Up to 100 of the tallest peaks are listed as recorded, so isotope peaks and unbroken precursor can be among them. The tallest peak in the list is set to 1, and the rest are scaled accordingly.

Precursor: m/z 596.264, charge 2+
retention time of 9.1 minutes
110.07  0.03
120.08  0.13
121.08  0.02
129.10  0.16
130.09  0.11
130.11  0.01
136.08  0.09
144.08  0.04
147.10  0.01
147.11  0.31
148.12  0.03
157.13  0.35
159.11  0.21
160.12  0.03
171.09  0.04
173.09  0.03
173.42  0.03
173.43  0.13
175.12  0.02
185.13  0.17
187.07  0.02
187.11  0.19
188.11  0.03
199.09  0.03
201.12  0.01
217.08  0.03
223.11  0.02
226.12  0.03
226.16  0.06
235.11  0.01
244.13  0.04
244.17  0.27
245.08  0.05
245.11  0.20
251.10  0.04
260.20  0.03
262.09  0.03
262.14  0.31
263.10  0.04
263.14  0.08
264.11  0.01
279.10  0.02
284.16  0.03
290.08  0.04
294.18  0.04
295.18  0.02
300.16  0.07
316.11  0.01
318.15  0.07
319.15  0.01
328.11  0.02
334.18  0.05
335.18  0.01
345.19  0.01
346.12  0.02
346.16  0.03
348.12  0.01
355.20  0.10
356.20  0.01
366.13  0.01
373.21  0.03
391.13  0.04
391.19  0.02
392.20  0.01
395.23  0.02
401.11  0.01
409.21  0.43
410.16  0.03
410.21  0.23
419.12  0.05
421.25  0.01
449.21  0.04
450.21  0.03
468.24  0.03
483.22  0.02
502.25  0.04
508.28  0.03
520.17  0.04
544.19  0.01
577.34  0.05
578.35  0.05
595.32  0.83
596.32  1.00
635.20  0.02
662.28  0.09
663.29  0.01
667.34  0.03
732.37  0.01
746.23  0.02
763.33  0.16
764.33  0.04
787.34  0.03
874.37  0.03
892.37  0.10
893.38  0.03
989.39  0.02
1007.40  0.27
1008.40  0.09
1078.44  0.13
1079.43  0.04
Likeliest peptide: LADETC(+57.02)EEPK
ID confidence: confident
Modifications: carbamidomethylation on C6
Chemical formula: C48H78N12O21S
Monoisotopic mass: 1190.5125 Da
Explained intensity: 34%
Backbone bonds with an ion: 9 of 9
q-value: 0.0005
Peptide ends: one end was not made by the enzyme
Order taken from the database: none
Peak assignments:
147.11: y1
244.17: y2
373.21: y3
502.25: y4
662.28: y5
763.33: y6
892.37: y7
1007.40: y8
1078.44: y9
185.13: b2
300.16: b3
129.10: y1-H2O
130.09: y1-NH3
226.16: y2-H2O
355.20: y3-H2O
874.37: y7-H2O
989.39: y8-H2O
157.13: a2
316.11: int. ADE
391.13: int. ETC(+57.02)
401.11: int. C(+57.02)EE-H2O
419.12: int. C(+57.02)EE
520.17: int. ETC(+57.02)E
130.11: y1-H2O iso1
148.12: y1 iso1
356.20: y3-H2O iso1
663.29: y5 iso1
764.33: y6 iso1
893.38: y7 iso1
1008.40: y8 iso1

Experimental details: Species sampled: Arabidopsis thaliana. The sample: strain: T87 cell line; material: cultured cells; genotype: stably expressing 3xFLAG-10xHis-NRPE1 and GFP; extract: anti-FLAG affinity purified Pol V complex; medium: JPL3 medium. The proteins underwent trypsin digestion. How were the spectra acquired? On Q Exactive, using HCD.